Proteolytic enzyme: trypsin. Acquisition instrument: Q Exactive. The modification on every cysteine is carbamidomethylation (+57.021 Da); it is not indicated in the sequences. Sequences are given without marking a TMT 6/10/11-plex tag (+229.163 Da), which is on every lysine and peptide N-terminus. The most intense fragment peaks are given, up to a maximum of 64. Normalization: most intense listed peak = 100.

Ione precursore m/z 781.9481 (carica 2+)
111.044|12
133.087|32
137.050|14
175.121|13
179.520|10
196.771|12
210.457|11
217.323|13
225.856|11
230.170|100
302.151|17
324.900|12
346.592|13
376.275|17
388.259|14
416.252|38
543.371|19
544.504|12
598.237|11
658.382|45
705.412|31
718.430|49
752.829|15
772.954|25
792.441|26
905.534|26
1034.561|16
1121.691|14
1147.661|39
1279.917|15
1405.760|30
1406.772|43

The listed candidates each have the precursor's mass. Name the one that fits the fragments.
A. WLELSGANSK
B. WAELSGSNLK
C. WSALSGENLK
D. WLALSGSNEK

Option A.

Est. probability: 0.99
Fragment assignments: [(230.170, "whole tag"), (376.275, "y1"), (388.259, "a1"), (416.252, "b1"), (658.382, "b3"), (705.412, "y5"), (772.954, "precursor-H2O 2+"), (792.441, "y6"), (905.534, "y7"), (1034.561, "y8"), (1147.661, "y9")]